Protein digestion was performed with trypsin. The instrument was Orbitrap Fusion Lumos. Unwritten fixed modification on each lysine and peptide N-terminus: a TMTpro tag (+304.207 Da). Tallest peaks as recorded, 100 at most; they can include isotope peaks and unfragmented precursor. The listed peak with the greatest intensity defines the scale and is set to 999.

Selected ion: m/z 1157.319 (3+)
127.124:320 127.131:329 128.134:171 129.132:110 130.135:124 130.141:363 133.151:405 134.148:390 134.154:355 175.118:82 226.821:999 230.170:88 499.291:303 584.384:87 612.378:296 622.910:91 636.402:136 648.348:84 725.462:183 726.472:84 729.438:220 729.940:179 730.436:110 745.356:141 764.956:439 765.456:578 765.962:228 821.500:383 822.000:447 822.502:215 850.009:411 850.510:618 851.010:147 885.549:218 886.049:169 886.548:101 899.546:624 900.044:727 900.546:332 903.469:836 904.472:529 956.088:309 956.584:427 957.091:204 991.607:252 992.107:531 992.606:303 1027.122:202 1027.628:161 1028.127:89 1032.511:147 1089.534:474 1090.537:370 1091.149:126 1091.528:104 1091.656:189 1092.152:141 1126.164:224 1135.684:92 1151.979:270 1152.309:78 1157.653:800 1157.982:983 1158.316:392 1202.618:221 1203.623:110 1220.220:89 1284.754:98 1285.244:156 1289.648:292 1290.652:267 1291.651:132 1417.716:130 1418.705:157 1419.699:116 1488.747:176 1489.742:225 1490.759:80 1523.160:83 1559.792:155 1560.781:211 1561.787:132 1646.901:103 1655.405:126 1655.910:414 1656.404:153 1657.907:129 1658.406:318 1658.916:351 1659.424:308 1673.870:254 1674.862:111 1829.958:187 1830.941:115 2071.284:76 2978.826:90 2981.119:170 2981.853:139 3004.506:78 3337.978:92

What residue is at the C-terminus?
R = arginine.

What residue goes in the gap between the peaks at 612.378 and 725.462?
The residue mass of leucine or isoleucine (L/I) is 113.084, which matches the gap of 113.084.

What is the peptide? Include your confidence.
GHIINKGEAIGVIAAQSIGEPGTQLTMR (99%)

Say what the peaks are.
y1: 175.118
y5: 648.348
y8: 903.469
y9: 1032.511
y10: 1089.534
y11: 1202.618
y12: 1289.648
y13: 1417.716
y14: 1488.747
y15: 1559.792
b2: 499.291
b3: 612.378
b4: 725.462
b6++: 636.402
b8++: 729.438
b9++: 764.956
b10++: 821.500
b11++: 850.009
b12++: 899.546
b13++: 956.088
b14++: 991.607
b15++: 1027.122
b16++: 1091.149
b17-NH3++: 1126.164
a3: 584.384
reporter ion: 127.124
reporter ion: 127.131
reporter ion: 128.134
reporter ion: 129.132
reporter ion: 130.135
reporter ion: 130.141
reporter ion: 133.151
reporter ion: 134.148
reporter ion: 134.154
b4 13C: 726.472
b8++ 13C: 729.940
b8++ 13C2: 730.436
b9++ 13C: 765.456
b9++ 13C2: 765.962
b10++ 13C: 822.000
b10++ 13C2: 822.502
b11++ 13C: 850.510
b11++ 13C2: 851.010
b12++ 13C: 900.044
b12++ 13C2: 900.546
y8 13C: 904.472
b13++ 13C: 956.584
b13++ 13C2: 957.091
b14++ 13C: 992.107
b14++ 13C2: 992.606
b15++ 13C: 1027.628
b15++ 13C2: 1028.127
y10 13C: 1090.537
b16++ 13C: 1091.656
b16++ 13C2: 1092.152
y11 13C: 1203.623
y12 13C: 1290.652
y12 13C2: 1291.651
y14 13C: 1489.742

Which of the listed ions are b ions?
b2, b3, b4, b6, b8, b9, b10, b11, b12, b13, b14, b15 and b16.

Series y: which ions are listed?
y1, y5, y8, y9, y10, y11, y12, y13, y14 and y15.

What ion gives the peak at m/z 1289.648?
Identity of m/z 1289.648: y12 - the last 12 residues (SIGEPGTQLTMR), charge 1+.